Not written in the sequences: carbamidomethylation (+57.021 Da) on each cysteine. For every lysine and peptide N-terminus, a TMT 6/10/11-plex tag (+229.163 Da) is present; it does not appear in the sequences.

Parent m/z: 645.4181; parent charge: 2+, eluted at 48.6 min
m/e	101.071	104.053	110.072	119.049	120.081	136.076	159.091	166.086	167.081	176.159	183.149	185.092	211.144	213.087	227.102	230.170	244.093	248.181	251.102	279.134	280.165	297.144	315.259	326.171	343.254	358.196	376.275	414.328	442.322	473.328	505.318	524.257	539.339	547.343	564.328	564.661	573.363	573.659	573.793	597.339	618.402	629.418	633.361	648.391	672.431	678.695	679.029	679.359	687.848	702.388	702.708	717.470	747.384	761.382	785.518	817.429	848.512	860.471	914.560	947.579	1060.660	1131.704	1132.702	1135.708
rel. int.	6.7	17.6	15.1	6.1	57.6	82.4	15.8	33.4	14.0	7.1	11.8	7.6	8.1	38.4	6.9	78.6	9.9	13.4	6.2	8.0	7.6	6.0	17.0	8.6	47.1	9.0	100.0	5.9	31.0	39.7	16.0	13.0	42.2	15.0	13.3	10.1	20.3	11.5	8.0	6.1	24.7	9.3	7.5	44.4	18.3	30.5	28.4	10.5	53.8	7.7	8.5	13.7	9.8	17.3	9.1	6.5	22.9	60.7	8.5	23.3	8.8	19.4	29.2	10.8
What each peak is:
  376.275 y1+
  505.318 y2+
  618.402 y3+
  717.470 y4+
  848.512 y5+
  947.579 y6+
  343.254 b1+
  442.322 b2+
  573.363 b3+
  672.431 b4+
  785.518 b5+
  914.560 b6+
  315.259 a1+
  414.328 a2+
  104.053 Imm-M
  230.170 whole tag
Candidate peptides:
1. LVMVLEK: 99%
Modified residues: only the fixed ones
Molecular formula: C54[13C]8H110N10[15N]2O14S
Calculated mass: 1288.8194 Da
Explained intensity: 33%
Bond coverage: 6 of 6
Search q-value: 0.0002
Neutral mass: 1288.822 Da

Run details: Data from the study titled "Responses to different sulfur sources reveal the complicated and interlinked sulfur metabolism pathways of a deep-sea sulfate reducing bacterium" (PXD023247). Sampled organism(s): Oceanidesulfovibrio marinus. Recorded for this sample: run type: fraction series; strain: CS1; material: cells. Protein cleavage by trypsin. Fragmentation: HCD; instrument: Q Exactive Plus.